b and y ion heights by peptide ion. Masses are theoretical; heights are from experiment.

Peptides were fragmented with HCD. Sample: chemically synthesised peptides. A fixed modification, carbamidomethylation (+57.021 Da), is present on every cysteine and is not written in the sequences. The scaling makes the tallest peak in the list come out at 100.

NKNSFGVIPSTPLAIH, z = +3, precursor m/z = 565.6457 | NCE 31
747.378[100] <b7+>
835.467[95] <y8+>
418.237[70] <y8++>
156.077[57] <y1+>
550.335[56] <y5+>
648.310[38] <b6+>
860.462[27] <b8+>
738.414[20] <y7+>
269.161[16] <y2+>
651.382[16] <y6+>
340.198[12] <y3+>
275.671[11] <y5++>
374.193[8] <b7++>
243.145[7] <b2+>
453.282[6] <y4+>
324.659[4] <b6++>
326.195[4] <y6++>
474.779[4] <y9++>
591.289[4] <b5+>
357.188[3] <b3+>
444.220[3] <b4+>
948.551[2] <y9+>
479.261[1] <b9++>

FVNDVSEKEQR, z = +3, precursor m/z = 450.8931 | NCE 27
552.768[100] <y9++>
602.302[36] <y10++>
776.390[22] <y6+>
438.233[13] <y7++>
495.746[10] <y8++>
247.144[9] <b2+>
303.178[7] <y2+>
560.315[6] <y4+>
388.698[5] <y6++>
689.358[5] <y5+>
875.458[5] <y7+>
432.220[4] <y3+>
990.485[2] <y8+>
175.119[1] <y1+>
476.214[1] <b4+>

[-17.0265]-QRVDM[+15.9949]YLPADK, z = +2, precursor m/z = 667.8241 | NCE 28
430.230[100] <y4+>
905.419[57] <b7+>
262.140[28] <y2+>
147.113[24] <y1+>
482.236[19] <b4+>
792.334[16] <b6+>
1188.535[15] <b10+>
1073.508[11] <b9+>
629.271[6] <b5+>
333.177[5] <y3+>
543.314[5] <y5+>
853.412[5] <y7+>
268.140[4] <b2+>
453.213[3] <b7++>
396.671[2] <b6++>
501.739[2] <b8++>
706.377[2] <y6+>
367.209[1] <b3+>
968.439[1] <y8+>
1002.471[1] <b8+>
1067.508[1] <y9+>

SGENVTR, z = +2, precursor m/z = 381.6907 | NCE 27
489.278[100] <y4+>
276.167[54] <y2+>
618.321[51] <y5+>
675.342[41] <y6+>
145.061[40] <b2+>
375.235[36] <y3+>
175.119[20] <y1+>
274.103[11] <b3+>
388.146[5] <b4+>
245.143[2] <y4++>
309.664[2] <y5++>
338.175[2] <y6++>
487.215[2] <b5+>

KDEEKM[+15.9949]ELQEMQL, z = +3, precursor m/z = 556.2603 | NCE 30
638.790[100] <b10++>
132.102[69] <y1+>
704.310[49] <b11++>
574.269[25] <b9++>
768.339[20] <b12++>
510.239[15] <b8++>
260.160[11] <y2+>
502.214[11] <b4+>
244.129[7] <b2+>
906.387[7] <b7+>
373.172[5] <b3+>
453.697[5] <b7++>
648.302[3] <y5+>
391.201[2] <y3+>

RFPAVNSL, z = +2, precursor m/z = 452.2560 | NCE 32
472.267[100] <b4+>
571.335[98] <b5+>
685.378[76] <b6+>
219.134[39] <y2+>
132.102[33] <y1+>
304.177[17] <b2+>
772.410[17] <b7+>
386.709[4] <b7++>
333.177[2] <y3+>
401.230[2] <b3+>

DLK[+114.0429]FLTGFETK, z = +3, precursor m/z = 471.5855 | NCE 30
471.256[100] <b3+>
682.341[100] <y6+>
581.293[74] <y5+>
248.160[38] <y2+>
618.325[28] <b4+>
795.425[23] <y7+>
524.271[20] <y4+>
147.113[19] <y1+>
229.118[18] <b2+>
377.203[12] <y3+>
592.819[10] <y9++>
731.409[10] <b5+>
341.674[9] <y6++>
942.493[8] <y8+>
262.639[3] <y4++>
366.208[3] <b5++>

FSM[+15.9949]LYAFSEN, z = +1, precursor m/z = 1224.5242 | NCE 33
382.143[100] <b3+>
495.227[46] <b4+>
235.108[35] <b2+>
349.135[12] <y3+>
658.291[10] <b5+>
729.328[10] <b6+>
133.061[8] <y1+>
262.103[8] <y2+>
496.204[7] <y4+>
567.241[3] <y5+>
730.304[2] <y6+>
876.396[2] <b7+>

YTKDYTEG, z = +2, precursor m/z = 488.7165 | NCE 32
508.240[100] <b4+>
712.315[77] <y6+>
813.362[69] <y7+>
265.118[51] <b2+>
772.351[41] <b6+>
671.304[33] <b5+>
205.082[23] <y2+>
306.130[15] <y3+>
393.213[8] <b3+>

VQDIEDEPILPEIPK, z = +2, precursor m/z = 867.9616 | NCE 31
583.345[100] <y5+>
343.161[76] <b3+>
244.166[59] <y2+>
906.566[50] <y8+>
228.134[45] <b2+>
1279.678[30] <y11+>
1507.789[23] <y13+>
1150.635[20] <y10+>
696.429[17] <y6+>
1035.609[11] <y9+>
357.250[10] <y3+>
456.245[8] <b4+>
1392.762[7] <y12+>
147.113[6] <y1+>
585.288[5] <b5+>
829.357[5] <b7+>
700.315[4] <b6+>
1039.494[3] <b9+>
1152.578[3] <b10+>

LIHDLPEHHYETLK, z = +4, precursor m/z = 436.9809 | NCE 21
506.916[100] <y12+++>
577.285[57] <y9++>
544.611[40] <y13+++>
479.261[33] <b4+>
385.193[24] <y9+++>
464.238[15] <y7++>
422.887[14] <y10+++>
592.345[9] <b5+>
395.708[8] <y6++>
240.134[7] <b4++>
227.175[6] <b2+>
528.759[6] <y8++>
691.341[6] <y11++>
147.113[5] <y1+>
361.245[4] <y3+>
364.234[4] <b3+>
546.783[4] <b9++>
633.828[4] <y10++>
653.350[4] <y5+>
743.360[4] <b12++>
296.676[3] <b5++>
327.179[3] <y5++>
461.230[3] <y11+++>
462.226[3] <b11+++>
790.409[3] <y6+>
309.828[2] <y7+++>
345.203[2] <b6++>
364.858[2] <b9+++>
490.287[2] <y4+>
495.909[2] <b12+++>
692.836[2] <b11++>
260.197[1] <y2+>
409.724[1] <b7++>
478.253[1] <b8++>
927.468[1] <y7+>

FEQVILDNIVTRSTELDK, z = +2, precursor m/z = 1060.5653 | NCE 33
405.177[100] <b3+>
504.245[51] <b4+>
1503.801[39] <y13+>
277.118[30] <b2+>
1390.717[29] <y12+>
1616.885[26] <y14+>
1275.690[25] <y11+>
262.140[21] <y2+>
1048.563[18] <y9+>
617.329[15] <b5+>
375.224[13] <y3+>
147.113[12] <y1+>
949.495[11] <y8+>
922.510[8] <y16++>
808.936[7] <b14++>
848.447[6] <y7+>
1161.647[6] <y10+>
1715.954[6] <y15+>
692.346[5] <y6+>
858.481[5] <y15++>
1745.907[5] <b15+>
605.314[4] <y5+>
638.349[4] <y11++>
752.404[4] <y13++>
730.413[3] <b6+>
845.440[3] <b7+>
959.483[2] <b8+>
987.031[2] <y17++>
1072.567[2] <b9+>
1515.817[2] <b13+>
1858.991[2] <b16+>
1974.018[2] <b17+>
695.862[1] <y12++>
873.457[1] <b15++>
1171.636[1] <b10+>
1428.785[1] <b12+>

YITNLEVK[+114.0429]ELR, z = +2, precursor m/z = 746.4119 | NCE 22
608.338[100] <y9++>
1215.669[72] <y9+>
887.495[68] <y6+>
277.155[35] <b2+>
758.452[30] <y5+>
1114.621[29] <y8+>
659.383[27] <y4+>
1000.579[27] <y7+>
605.329[22] <b5+>
417.246[16] <y3+>
378.202[14] <b3+>
734.372[14] <b6+>
175.119[12] <y1+>
288.203[12] <y2+>
492.245[12] <b4+>
664.880[10] <y10++>
1075.578[10] <b8+>
557.814[8] <y8++>
1204.621[8] <b9+>
833.440[7] <b7+>
500.793[2] <y7++>

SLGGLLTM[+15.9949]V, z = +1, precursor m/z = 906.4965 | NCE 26
366.169[100] <y3+>
479.253[55] <y4+>
428.250[51] <b5+>
642.382[48] <b7+>
541.334[40] <b6+>
706.380[37] <y7+>
265.122[32] <y2+>
789.417[32] <b8+>
315.166[11] <b4+>
592.337[10] <y5+>
649.359[8] <y6+>